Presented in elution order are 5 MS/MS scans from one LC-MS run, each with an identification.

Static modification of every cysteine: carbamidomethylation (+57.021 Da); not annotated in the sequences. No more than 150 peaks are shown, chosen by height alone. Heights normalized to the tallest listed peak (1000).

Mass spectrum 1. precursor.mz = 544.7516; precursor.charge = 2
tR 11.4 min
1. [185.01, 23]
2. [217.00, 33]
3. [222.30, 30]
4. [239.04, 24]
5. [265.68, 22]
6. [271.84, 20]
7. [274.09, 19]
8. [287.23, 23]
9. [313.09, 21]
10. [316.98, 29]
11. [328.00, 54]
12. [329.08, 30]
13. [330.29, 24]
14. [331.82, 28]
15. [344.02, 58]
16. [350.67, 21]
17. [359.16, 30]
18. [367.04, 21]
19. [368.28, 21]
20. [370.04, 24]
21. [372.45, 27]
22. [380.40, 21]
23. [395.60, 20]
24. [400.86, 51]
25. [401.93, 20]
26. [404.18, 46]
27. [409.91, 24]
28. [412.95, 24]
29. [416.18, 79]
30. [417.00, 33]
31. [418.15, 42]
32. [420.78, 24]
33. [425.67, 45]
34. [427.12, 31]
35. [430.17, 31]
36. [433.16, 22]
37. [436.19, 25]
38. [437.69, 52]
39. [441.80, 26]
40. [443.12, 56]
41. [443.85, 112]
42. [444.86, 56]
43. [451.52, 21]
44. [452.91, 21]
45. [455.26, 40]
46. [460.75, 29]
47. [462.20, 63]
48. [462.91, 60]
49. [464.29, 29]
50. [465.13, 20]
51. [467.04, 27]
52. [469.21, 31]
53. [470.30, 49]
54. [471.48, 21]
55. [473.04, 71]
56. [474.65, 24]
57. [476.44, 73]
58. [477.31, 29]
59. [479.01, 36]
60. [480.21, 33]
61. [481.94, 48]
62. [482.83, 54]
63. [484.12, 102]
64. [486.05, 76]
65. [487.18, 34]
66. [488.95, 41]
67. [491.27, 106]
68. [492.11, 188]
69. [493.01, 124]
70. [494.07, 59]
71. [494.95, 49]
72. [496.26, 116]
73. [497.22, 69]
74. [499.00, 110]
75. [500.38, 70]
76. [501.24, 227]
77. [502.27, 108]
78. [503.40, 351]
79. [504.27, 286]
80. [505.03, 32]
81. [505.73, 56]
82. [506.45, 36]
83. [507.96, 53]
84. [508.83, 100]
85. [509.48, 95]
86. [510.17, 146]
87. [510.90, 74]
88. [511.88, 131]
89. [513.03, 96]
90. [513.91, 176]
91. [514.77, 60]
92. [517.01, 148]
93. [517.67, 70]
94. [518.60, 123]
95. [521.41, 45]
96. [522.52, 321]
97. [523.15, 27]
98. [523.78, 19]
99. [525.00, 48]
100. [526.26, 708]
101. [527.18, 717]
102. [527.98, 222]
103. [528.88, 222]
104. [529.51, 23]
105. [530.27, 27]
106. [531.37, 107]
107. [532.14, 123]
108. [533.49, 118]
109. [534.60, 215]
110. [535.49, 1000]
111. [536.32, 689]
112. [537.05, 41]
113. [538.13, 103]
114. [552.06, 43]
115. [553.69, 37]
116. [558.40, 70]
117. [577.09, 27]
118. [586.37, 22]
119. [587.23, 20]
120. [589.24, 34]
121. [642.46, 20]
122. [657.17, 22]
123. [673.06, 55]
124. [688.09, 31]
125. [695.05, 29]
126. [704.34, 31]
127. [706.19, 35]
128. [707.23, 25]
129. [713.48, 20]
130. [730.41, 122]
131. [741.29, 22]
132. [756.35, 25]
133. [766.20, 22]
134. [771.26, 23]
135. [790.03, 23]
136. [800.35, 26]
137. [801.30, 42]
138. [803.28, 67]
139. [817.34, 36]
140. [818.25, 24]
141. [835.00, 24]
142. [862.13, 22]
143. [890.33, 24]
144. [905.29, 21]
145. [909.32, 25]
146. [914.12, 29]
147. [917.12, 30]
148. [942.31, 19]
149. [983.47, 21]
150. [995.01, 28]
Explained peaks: 430.17: y4; 527.18: y5 +P; 501.24: y10++; 491.27: b5; 730.41: b8 +APA; 817.34: b9 +S; 510.17: y5-NH3; 535.49: precursor-H2O++; 818.25: b9 isotope
Possible sequences: {"SSSNDAPASPR": "98%"}
Mods: none

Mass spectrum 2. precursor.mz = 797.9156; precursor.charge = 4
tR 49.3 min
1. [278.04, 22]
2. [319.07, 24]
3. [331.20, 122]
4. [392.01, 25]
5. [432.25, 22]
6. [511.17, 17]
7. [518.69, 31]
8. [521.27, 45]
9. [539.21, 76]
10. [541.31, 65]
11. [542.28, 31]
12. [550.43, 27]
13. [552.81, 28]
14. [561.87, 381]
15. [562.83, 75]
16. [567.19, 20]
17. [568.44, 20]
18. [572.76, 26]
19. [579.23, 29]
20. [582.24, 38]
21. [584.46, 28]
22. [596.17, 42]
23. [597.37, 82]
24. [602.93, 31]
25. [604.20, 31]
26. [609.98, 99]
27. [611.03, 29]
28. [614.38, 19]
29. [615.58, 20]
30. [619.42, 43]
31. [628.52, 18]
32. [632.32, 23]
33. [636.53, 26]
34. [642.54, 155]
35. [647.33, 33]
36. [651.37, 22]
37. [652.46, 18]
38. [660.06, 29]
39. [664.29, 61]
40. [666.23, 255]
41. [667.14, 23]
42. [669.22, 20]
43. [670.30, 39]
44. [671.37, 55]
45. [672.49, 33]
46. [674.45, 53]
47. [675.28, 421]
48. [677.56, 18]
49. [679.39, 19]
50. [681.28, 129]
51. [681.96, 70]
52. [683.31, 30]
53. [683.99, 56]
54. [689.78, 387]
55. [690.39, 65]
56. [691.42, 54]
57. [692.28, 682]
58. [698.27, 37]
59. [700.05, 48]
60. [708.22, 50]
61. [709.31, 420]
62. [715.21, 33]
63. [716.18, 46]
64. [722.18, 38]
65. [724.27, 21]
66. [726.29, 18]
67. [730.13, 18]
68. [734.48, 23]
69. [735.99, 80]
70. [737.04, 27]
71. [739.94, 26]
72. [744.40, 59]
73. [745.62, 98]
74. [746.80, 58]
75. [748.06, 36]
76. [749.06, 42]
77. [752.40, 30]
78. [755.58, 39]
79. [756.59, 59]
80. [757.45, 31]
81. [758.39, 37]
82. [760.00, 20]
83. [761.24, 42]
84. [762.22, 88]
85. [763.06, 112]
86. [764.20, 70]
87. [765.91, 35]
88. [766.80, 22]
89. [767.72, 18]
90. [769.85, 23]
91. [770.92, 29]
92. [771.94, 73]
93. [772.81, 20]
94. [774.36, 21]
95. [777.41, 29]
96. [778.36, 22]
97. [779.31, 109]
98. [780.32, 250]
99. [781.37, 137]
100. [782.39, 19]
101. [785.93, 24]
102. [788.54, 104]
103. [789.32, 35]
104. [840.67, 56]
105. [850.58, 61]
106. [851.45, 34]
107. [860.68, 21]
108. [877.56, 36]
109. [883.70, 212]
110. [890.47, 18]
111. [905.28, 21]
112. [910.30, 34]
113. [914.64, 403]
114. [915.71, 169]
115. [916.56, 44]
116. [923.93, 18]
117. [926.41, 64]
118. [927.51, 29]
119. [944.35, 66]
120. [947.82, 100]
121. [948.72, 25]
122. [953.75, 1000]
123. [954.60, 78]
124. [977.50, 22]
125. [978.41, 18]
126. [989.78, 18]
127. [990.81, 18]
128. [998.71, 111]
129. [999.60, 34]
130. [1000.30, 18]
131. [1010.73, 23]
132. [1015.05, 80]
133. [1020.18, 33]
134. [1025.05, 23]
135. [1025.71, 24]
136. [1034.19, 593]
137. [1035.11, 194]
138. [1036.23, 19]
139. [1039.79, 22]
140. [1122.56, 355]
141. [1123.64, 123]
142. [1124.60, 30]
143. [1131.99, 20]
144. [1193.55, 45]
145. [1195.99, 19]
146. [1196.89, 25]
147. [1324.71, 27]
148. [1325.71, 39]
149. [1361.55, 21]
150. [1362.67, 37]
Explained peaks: 331.20: y3 +PSK; 670.30: y6 +EPI; 926.41: y8 +QQ; 1122.56: y10 +PV; 561.87: y10++; 681.28: y13++ +PAA; 745.62: y14++ +Q; 735.99: b12++; 914.64: b15++ +TQQ; 609.98: b15+++; 642.54: b16+++ +P; 998.71: b17++ +A; 666.23: b17+++; 1034.19: b18++ +A; 689.78: b18+++; 883.70: b23+++; 953.75: b25+++ +PI; 780.32: y7-H2O; 597.37: y11++ or b5-NH3; 781.37: y7-H2O isotope; 927.51: y8 isotope; 1123.64: y10 isotope
Possible sequences: {"MRNPDEKPIFIETQQPAAPVQQEPIPSK": "99%"}
Mods: none

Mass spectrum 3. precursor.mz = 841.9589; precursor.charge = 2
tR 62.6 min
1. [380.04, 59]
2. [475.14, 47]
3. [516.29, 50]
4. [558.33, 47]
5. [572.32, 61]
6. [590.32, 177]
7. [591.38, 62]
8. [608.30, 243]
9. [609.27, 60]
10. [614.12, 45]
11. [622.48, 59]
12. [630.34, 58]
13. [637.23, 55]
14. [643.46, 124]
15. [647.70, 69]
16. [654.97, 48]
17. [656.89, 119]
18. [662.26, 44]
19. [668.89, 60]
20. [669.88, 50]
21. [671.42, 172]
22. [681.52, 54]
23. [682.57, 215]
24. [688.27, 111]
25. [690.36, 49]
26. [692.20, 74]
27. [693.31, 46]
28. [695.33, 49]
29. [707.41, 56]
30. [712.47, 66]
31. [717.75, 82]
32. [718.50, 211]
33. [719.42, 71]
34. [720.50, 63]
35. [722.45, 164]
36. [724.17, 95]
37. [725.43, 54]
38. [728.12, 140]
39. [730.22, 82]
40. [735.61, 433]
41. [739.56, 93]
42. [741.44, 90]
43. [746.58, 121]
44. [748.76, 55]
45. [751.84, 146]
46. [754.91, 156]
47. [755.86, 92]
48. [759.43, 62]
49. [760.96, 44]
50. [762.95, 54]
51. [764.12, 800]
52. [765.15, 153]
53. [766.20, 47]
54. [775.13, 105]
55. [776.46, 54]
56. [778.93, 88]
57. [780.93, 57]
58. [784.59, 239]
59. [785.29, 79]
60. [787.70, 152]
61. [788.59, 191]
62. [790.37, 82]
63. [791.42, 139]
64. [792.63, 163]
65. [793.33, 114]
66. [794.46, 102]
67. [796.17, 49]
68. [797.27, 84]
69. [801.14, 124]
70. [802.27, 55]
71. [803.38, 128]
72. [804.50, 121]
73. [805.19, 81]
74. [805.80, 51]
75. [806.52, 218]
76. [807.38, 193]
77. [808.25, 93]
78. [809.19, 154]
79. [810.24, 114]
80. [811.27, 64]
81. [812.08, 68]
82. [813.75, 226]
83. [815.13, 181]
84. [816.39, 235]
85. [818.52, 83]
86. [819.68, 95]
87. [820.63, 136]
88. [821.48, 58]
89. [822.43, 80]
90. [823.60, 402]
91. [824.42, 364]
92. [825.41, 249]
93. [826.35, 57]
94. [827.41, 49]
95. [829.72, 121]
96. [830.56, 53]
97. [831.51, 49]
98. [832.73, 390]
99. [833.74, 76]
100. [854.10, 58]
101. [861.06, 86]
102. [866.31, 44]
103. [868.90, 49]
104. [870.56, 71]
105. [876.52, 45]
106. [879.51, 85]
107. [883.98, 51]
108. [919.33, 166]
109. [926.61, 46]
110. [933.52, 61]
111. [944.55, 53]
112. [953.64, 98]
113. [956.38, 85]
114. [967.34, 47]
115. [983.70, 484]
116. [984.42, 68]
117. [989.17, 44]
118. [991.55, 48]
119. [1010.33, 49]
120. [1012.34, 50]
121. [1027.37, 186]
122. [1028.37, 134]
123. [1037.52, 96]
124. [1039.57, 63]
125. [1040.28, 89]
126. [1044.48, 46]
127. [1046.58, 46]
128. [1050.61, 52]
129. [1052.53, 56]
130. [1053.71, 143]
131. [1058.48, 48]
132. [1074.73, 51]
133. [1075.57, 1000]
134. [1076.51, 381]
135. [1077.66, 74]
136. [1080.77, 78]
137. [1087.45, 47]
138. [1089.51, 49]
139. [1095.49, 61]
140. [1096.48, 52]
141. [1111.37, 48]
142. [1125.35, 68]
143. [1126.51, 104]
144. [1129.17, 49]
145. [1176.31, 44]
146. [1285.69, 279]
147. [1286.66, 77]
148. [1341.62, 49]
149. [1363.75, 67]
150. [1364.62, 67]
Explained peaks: 879.51: y7; 1075.57: y9 +PV; 1285.69: y11 +PI; 643.46: y11++; 735.61: y13++ +PS; 764.12: y14++ +G; 608.30: b7; 1058.48: y9-NH3; 590.32: b7-H2O; 832.73: precursor-H2O++; 591.38: b7-H2O isotope; 609.27: b7 isotope; 1076.51: y9 isotope; 1286.66: y11 isotope
Possible sequences: {"GVGPSPIPVDQFTLQK": "90%"}
Mods: none

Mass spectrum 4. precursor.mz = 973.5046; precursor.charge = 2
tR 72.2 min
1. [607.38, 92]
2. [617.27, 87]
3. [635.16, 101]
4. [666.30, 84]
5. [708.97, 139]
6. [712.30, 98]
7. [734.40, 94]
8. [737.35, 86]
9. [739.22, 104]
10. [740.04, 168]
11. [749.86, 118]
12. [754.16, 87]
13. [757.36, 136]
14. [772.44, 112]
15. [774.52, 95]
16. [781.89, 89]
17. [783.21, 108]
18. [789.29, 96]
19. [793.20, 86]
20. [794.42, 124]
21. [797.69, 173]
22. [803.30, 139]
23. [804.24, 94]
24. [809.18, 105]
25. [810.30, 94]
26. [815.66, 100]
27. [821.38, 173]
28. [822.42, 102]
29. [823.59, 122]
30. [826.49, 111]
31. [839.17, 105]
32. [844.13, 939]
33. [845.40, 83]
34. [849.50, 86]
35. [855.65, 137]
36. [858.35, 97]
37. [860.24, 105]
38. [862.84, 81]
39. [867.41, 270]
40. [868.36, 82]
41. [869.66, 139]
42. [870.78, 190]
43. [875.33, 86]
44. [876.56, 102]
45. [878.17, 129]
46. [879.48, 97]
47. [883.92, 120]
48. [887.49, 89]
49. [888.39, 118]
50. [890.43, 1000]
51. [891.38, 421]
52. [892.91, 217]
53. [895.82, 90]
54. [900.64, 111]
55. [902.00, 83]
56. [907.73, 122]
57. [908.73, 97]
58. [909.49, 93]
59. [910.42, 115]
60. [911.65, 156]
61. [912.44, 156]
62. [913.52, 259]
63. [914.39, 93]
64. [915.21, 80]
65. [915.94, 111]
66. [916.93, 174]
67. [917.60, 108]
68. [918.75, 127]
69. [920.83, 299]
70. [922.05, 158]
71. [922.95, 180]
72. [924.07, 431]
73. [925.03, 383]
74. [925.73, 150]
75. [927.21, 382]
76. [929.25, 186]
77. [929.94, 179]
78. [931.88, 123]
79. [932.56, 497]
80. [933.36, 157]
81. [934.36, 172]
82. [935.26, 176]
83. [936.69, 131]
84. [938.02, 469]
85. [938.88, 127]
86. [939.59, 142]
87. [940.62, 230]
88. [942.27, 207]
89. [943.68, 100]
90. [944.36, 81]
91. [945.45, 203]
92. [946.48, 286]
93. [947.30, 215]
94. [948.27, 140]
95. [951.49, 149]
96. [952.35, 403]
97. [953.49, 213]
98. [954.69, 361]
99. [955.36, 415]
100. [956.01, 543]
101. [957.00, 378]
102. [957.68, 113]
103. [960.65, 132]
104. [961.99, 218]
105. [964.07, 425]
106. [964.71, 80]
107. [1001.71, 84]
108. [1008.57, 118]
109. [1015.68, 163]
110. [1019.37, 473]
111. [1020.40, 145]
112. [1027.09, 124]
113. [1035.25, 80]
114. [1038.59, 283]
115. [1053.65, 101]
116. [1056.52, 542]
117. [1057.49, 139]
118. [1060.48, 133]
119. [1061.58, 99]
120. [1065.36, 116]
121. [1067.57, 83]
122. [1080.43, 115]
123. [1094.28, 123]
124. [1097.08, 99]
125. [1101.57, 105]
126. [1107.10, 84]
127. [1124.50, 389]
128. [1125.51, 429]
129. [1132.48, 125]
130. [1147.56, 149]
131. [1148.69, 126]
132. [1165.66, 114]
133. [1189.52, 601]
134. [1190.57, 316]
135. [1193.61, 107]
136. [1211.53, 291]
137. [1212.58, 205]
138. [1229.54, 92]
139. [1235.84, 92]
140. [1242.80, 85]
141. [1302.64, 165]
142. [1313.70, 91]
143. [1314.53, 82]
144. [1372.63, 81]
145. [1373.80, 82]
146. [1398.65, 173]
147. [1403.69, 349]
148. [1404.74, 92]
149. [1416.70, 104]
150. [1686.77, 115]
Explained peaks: 607.38: y5; 890.43: y8 +PGE; 1019.37: y9 +E; 1132.48: y10 +L; 1189.52: y11 +G; 1302.64: y12 +L; 1403.69: y13 +T; 1686.77: y16 +PSV; 844.13: y16++; 924.07: y17++ +C; 757.36: b7; 1056.52: b10 +GLE; 739.22: b7-H2O; 964.71: precursor-H2O++; 891.38: y8 isotope; 1020.40: y9 isotope; 1057.49: b10 isotope; 1190.57: y11 isotope; 1404.74: y13 isotope
Possible sequences: {"VCPSVTLGLEPGEAFTIR": "90%"}
Mods: only the fixed ones

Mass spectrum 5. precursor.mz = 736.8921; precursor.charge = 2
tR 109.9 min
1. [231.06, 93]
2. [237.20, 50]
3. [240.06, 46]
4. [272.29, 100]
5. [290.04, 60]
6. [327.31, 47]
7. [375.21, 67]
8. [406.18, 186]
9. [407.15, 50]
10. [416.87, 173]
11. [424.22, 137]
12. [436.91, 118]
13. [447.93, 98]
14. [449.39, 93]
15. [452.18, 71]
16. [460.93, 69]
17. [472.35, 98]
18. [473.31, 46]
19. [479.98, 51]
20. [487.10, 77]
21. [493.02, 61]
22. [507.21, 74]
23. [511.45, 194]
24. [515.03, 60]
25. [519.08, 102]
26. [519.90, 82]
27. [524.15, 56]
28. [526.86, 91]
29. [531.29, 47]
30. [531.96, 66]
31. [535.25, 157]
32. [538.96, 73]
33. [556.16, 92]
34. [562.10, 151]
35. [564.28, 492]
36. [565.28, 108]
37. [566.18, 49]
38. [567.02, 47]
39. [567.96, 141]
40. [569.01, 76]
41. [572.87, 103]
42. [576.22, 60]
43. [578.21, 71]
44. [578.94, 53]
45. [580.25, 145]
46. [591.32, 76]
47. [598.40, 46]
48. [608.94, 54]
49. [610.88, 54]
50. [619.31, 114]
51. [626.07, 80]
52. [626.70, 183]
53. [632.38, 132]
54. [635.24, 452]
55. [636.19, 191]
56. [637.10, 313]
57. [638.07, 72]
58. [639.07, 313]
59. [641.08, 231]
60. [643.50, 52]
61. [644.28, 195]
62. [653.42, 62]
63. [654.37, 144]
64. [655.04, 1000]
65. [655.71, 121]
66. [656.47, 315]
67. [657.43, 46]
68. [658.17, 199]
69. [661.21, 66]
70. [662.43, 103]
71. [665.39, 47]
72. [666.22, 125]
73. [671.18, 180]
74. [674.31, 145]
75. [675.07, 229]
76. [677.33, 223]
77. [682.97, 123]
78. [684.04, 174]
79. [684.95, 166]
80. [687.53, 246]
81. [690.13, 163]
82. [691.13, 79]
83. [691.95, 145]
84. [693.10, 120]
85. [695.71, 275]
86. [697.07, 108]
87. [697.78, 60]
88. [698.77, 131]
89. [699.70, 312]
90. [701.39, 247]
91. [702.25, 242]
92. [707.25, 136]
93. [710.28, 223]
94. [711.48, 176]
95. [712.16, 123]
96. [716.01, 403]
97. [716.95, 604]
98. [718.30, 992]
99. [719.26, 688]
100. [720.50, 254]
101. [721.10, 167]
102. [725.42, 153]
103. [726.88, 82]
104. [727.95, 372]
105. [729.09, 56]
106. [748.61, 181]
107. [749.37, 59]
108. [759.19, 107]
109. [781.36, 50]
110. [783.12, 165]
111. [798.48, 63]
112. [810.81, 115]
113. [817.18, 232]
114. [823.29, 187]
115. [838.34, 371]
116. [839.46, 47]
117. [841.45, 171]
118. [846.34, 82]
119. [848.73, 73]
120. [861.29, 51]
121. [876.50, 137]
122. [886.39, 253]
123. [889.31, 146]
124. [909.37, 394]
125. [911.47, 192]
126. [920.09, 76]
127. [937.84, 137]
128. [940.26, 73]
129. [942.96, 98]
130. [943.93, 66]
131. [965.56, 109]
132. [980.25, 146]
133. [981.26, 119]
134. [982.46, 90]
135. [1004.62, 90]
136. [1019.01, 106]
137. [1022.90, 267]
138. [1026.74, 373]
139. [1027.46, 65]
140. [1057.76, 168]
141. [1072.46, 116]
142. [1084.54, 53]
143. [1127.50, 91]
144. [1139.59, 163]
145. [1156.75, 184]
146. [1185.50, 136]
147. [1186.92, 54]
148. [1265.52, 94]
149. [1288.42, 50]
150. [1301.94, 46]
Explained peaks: 564.28: y4; 635.24: y5 +A; 911.47: y7 +YI; 1139.59: y9 +LD; 701.39: y11++ +DF; 562.10: b5; 838.34: b7 +YI; 909.37: b8 +A; 1072.46: b9 +Y; 1185.50: b10 +L; 707.25: b6-H2O; 727.95: precursor-H2O++; 565.28: y4 isotope; 636.19: y5 isotope; 839.46: b7 isotope
Possible sequences: {"ADFLDYIAYLLR": "99%"}
Mods: none

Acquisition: Protein digestion was performed with trypsin. Dissociation method: CID. Fragments were measured at unit resolution, so match them within 0.5 m/z.